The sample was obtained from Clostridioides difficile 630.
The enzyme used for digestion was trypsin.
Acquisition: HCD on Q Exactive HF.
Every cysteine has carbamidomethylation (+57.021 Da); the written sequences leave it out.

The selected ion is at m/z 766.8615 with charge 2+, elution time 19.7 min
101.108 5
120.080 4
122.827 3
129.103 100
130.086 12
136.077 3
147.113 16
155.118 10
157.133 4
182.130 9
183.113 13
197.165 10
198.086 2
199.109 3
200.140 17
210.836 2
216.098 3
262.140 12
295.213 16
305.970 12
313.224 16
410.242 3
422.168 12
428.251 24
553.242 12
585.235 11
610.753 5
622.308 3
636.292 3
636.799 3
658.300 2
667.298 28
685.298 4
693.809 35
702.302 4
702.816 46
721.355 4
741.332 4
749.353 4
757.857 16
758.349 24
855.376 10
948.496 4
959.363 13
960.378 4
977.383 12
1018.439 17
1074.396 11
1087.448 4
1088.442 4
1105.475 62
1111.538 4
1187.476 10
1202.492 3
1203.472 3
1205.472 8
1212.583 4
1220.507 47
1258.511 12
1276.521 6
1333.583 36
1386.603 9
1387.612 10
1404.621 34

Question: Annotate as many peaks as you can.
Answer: {"101.108": "a1", "129.103": "y1-H2O", "130.086": "y1-NH3", "136.077": "Imm-Y", "147.113": "y1", "182.130": "b2-H2O", "183.113": "b2-NH3", "200.140": "b2", "262.140": "y2", "295.213": "b3-H2O", "313.224": "b3", "410.242": "b4-H2O", "422.168": "y3", "428.251": "b4", "553.242": "y8^2", "585.235": "y4", "610.753": "y9^2", "636.292": "b10^2", "636.799": "b10^2 13C", "658.300": "y10-H2O^2", "667.298": "y10^2", "685.298": "b11-NH3^2", "693.809": "b11^2", "702.816": "y11^2", "741.332": "y5", "757.857": "precursor-H2O^2", "758.349": "precursor-NH3^2", "855.376": "y6", "948.496": "b8", "1018.439": "y7", "1087.448": "y8-H2O", "1088.442": "y8-NH3", "1105.475": "y8", "1111.538": "b9", "1202.492": "y9-H2O", "1203.472": "y9-NH3", "1220.507": "y9", "1333.583": "y10", "1386.603": "b11", "1387.612": "y11-NH3", "1404.621": "y11"}

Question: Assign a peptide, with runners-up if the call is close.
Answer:
1. KALDSYNRYCDK	high, 99%

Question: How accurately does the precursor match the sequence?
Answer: The calculated m/z equals 766.8617; accordingly, the error equals -0.3 ppm.

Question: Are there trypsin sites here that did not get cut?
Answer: 2, on the C-terminal side of K1 and R8.